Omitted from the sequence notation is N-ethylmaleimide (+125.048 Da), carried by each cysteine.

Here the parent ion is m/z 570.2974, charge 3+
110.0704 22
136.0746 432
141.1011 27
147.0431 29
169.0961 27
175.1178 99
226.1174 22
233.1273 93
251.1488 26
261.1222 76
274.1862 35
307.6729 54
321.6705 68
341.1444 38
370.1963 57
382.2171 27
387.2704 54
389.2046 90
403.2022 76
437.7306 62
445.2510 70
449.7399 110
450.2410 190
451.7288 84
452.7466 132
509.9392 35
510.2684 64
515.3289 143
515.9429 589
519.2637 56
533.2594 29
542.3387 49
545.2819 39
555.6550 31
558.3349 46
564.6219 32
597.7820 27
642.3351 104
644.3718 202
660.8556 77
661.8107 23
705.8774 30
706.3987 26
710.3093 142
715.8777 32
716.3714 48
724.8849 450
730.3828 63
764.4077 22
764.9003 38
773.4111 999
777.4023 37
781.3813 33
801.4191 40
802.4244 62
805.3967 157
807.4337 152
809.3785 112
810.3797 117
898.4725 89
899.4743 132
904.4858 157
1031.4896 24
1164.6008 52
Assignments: 136.0746 immonium Y, 175.1178 y1, 226.1174 int. PQ, 233.1273 a2, 261.1222 b2, 274.1862 y2, 321.6705 b5++, 382.2171 int. PQR, 387.2704 y3, 403.2022 b6++, 451.7288 b7++, 452.7466 y7++, 515.3289 y4, 515.9429 y12+++, 533.2594 b8++, 545.2819 b4, 564.6219 precursor-NH3+++, 597.7820 b9++, 642.3351 b5, 644.3718 y5, 660.8556 y10++, 661.8107 b10++, 715.8777 y11-H2O++, 716.3714 y11-NH3++, 724.8849 y11++, 764.4077 y12-H2O++, 764.9003 y12-NH3++, 773.4111 y12++, 777.4023 a6, 805.3967 b6, 807.4337 y6, 904.4858 y7, 1164.6008 y9
Top candidate: YPQRPYPYEQLVR
How sure: almost certain
Next best: none
PTMs: none | Precursor error: -1.7 ppm | Intensity explained: 70% | Backbone bonds with an ion: 12 of 12 | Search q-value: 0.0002 | Measured neutral mass: 1707.870 Da | Order taken from the database: none

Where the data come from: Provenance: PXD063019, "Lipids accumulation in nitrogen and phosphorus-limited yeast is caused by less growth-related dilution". Species in the dataset: Yarrowia lipolytica and Rhodotorula toruloides. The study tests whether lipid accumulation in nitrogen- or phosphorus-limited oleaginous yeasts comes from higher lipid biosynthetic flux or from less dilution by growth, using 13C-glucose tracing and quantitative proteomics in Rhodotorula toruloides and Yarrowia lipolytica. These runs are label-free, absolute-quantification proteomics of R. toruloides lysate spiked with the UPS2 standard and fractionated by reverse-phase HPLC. Sample details: strain: IFO0880; material: cells; method: label-free data-dependent acquisition, Orbitrap Fusion Lumos. Enzyme used for proteolysis: trypsin. Fragmentation method: HCD.